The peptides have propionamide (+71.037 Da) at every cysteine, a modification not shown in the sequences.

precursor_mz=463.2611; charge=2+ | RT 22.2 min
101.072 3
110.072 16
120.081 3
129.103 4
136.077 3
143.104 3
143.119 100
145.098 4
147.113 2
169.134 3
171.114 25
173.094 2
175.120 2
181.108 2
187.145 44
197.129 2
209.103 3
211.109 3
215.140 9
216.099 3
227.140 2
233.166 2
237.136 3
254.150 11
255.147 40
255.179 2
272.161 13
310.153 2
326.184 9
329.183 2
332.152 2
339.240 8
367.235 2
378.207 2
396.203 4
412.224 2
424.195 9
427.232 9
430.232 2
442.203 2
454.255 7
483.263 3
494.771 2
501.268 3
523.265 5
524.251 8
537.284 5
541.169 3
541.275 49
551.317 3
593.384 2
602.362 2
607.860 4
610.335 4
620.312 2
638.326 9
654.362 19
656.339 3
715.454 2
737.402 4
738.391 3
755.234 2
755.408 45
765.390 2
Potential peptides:
1. GITINTAHV [0.99]
Chemical formula: C40H68N12O13 | Bond coverage: 6 of 8 | Observed mass: 924.508 Da | Residues the ladder does not order: G1-I2, H8-V9
Annotation: y2 +HV = 255.15; y3 +A = 326.18; y4 +T = 427.23; y5 +N = 541.28; y6 +I = 654.36; y7 +T = 755.41; y7++ = 378.21; b2 +GI = 171.11; b3 +T = 272.16; y2-H2O = 237.14; y5-H2O = 523.27; y5-NH3 = 524.25; y7-H2O = 737.40; b3-H2O = 254.15; b4-H2O = 367.24; b8-NH3++ = 396.20; a2 = 143.12; prec-H2O++ = 454.26; int(TA-CO) = 145.10; int(TA) = 173.09; int(AH-CO) = 181.11; int(IT-CO) = 187.15; int(IT-H2O) = 197.13; int(AH) = 209.10; int(IT) = 215.14; int(NT) = 216.10; int(TAH) = 310.15; int(TIN) = 329.18; int(NTAH) = 424.20; int(TINT) = 430.23; imm. H = 110.07

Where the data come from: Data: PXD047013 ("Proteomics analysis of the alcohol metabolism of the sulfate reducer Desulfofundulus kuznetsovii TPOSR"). Taxon: Desulfofundulus sp. TPOSR. Conditions of this sample: strain: TPOSR (DSM 110707); genome: GCF_011393055.1; material: cells; treatment: lactate (20 mM) as electron donor; time: mid-exponential phase. For digestion, trypsin was used. The mass spectrometer used was Orbitrap Exploris 480, with HCD as the fragmentation method.